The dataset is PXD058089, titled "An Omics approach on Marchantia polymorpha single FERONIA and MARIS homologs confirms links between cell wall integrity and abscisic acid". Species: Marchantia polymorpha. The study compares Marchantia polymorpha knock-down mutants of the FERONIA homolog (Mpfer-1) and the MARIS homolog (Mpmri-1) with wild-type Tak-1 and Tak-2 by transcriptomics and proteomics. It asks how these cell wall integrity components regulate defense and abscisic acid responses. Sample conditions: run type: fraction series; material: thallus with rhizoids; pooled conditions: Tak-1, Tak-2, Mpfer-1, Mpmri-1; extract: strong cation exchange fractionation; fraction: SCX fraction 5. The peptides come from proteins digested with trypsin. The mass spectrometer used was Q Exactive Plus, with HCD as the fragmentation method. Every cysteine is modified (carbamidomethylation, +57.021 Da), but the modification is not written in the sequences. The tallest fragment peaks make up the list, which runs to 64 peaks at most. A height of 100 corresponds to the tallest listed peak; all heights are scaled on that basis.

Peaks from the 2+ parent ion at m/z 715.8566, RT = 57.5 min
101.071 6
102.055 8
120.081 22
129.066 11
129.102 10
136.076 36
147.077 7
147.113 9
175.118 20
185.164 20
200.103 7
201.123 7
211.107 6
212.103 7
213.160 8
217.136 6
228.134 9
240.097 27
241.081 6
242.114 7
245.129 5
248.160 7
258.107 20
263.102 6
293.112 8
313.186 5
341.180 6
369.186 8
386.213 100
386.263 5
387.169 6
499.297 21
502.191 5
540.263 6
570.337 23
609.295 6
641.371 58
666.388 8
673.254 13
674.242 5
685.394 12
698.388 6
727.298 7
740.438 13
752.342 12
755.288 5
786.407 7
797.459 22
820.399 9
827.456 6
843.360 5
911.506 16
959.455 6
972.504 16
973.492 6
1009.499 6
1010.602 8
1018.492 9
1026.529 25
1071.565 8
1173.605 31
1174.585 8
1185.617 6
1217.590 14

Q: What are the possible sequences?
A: {"EQFDNGVAAIPNR": 0.99}

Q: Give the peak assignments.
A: 386.213 [y3], 641.371 [y6], 1173.605 [y11], 240.097 [b2-H2O], 1026.529 [y10], 570.337 [y5], 797.459 [y8], 120.081 [immonium F], 499.297 [y4], 258.107 [b2], 175.118 [y1], 911.506 [y9], 740.438 [y7], 673.254 [b6-H2O], 228.134 [internal-GVA], 369.186 [y3-NH3], 102.055 [a1], 212.103 [internal-PN], 1009.499 [y10-NH3], 387.169 [b3-H2O], 263.102 [internal-FD], 241.081 [b2-NH3], 101.071 [immonium Q], 843.360 [b8-H2O], 502.191 [b4-H2O], 674.242 [b6-NH3]

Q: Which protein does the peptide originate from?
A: Phenylalanine ammonia-lyase (Mp_4g14110, A0AAF6B9R2), residues 650 to 662 (not unique: other genes encoding it, 3).